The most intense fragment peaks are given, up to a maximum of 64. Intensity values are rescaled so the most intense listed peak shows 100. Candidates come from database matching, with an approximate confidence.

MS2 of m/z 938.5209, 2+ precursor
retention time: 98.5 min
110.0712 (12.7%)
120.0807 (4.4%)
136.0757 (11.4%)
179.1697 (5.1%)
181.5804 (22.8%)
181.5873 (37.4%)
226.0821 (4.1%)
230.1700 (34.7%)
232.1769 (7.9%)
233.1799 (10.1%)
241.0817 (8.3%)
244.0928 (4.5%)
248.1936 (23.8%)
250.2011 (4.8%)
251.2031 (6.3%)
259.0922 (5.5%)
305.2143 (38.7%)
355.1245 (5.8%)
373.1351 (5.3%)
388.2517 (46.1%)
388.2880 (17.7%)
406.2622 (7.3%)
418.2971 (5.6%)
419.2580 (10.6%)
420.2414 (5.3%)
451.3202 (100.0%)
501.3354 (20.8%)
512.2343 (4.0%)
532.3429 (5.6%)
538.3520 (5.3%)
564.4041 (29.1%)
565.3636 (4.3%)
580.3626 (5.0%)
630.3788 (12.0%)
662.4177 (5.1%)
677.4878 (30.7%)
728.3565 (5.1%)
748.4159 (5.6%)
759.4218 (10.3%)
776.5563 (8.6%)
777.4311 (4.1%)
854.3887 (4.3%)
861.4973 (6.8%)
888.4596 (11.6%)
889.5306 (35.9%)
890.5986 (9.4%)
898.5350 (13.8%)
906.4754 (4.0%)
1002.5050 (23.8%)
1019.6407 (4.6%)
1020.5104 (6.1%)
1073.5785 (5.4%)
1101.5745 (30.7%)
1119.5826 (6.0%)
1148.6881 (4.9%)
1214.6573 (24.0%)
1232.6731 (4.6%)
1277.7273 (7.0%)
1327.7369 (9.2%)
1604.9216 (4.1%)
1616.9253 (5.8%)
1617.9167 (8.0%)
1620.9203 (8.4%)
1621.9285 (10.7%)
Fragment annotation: 451.32 = y1 +K[TMTpro], 564.40 = y2 +I, 677.49 = y3 +L, 776.56 = y4 +V, 890.60 = y5 +N, 1019.64 = y6 +E, 1148.69 = y7 +E, 1277.73 = y8 +E, 728.36 = b3 +[TMTpro]-T[Phospho]IE, 501.34 = b2-H3PO4, 630.38 = b3-H3PO4, 759.42 = b4-H3PO4, 888.46 = b5-H3PO4, 1002.51 = b6-H3PO4, 1101.57 = b7-H3PO4, 1214.66 = b8-H3PO4, 1327.74 = b9-H3PO4, 889.53 = prec-H3PO4++, 226.08 = int EN-H2O, 241.08 = int EE-H2O, 244.09 = int EN, 259.09 = int EE, 355.12 = int EEN-H2O, 373.14 = int EEN, 305.21 = intact tag
Proposed sequence: [TMTpro]-T[Phospho]IEEENVLIK[TMTpro]
Certainty: confident
Close rivals: none in contention
Monoisotopic mass: 1875.0251 Da
Precursor mass error: +1.1 ppm
Share of listed intensity explained: 53%
Bond coverage: 8 of 9
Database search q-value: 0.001
Protein: Zinc finger protein, putative (PF3D7_1468900, Q8IKE8)
Location: 17-26
Species: Plasmodium falciparum
Precursor neutral mass: 1875.027 Da
Stretches of unproven order: T1-I2

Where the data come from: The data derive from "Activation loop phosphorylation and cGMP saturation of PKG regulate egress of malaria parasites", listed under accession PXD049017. Taxonomy: Plasmodium falciparum 3D7. Protease for the digest: trypsin. The mass spectrometer used was Orbitrap Eclipse, with HCD as the fragmentation method.